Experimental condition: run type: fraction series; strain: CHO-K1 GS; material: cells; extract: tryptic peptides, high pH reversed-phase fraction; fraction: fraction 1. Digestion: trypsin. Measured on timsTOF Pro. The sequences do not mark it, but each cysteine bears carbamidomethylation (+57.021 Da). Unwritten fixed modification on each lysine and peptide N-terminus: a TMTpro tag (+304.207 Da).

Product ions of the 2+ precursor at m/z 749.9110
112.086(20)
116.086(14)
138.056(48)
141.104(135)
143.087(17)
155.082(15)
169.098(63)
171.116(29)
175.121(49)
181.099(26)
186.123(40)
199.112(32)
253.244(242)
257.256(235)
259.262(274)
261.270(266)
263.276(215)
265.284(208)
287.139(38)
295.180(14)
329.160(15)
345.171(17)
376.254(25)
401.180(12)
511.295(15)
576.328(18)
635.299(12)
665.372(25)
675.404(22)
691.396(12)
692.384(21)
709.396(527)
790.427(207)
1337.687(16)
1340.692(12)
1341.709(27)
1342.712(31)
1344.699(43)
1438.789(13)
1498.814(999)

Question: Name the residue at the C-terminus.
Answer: Arginine (R).

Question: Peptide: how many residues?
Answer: 12 residues long.

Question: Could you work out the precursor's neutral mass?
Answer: 1497.807 Da, where the mass equals 2 times (m/z − 1.00728).

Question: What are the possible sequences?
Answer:
  AAEVDPTPAPAR 0.99

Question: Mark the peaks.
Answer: 112.086 -> R-NH3 immonium, 175.121 -> y1, 376.254 -> b1, 511.295 -> y5, 576.328 -> b3, 675.404 -> b4, 691.396 -> y7-H2O, 692.384 -> y7-NH3, 709.396 -> y7, 790.427 -> b5, 1498.814 -> precursor

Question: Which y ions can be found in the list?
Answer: y1, y5 and y7.